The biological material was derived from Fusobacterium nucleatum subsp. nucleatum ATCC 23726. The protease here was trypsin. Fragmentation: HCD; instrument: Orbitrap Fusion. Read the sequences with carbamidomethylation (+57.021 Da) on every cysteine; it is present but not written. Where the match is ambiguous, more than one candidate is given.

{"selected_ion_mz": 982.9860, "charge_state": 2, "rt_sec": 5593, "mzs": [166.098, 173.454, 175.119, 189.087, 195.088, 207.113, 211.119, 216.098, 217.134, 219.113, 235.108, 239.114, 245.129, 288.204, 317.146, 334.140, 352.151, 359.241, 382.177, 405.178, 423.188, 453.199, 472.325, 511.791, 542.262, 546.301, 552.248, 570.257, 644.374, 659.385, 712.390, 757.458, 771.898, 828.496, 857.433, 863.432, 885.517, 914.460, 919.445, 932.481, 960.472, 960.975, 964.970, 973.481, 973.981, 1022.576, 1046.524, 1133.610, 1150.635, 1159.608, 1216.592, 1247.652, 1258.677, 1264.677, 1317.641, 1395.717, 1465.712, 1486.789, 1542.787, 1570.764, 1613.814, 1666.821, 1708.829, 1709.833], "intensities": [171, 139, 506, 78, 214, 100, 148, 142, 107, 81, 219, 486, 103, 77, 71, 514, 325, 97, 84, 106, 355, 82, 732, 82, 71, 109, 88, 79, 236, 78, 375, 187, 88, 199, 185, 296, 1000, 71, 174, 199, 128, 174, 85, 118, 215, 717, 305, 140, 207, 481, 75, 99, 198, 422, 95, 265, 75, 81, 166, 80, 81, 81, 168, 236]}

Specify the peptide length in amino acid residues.
Residues: 18.

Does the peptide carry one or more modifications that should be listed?
No, none to report.

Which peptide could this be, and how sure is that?
STYAFMNQHGALGDLALR (firm)

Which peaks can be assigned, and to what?
175.119: y1
288.204: y2
359.241: y3
472.325: y4
644.374: y6
757.458: y7
828.496: y8
885.517: y9
1022.576: y10
511.791: y10(2+)
1150.635: y11
1264.677: y12
1395.717: y13
1542.787: y14
771.898: y14(2+)
1613.814: y15
189.087: b2
352.151: b3
423.188: b4
570.257: b5
1133.610: y11-17
1247.652: y12-17
334.140: b3-18
405.178: b4-18
552.248: b5-18
542.262: a5
973.981: p-18(2+)
195.088: internal-HG
207.113: internal-YA-28
219.113: internal-AF
235.108: internal-YA
382.177: internal-YAF

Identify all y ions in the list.
y1, y2, y3, y4, y6, y7, y8, y9, y10, y11, y12, y13, y14 and y15.

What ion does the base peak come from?
m/z 885.517: y9, the last 9 residues (GALGDLALR), charge 1+.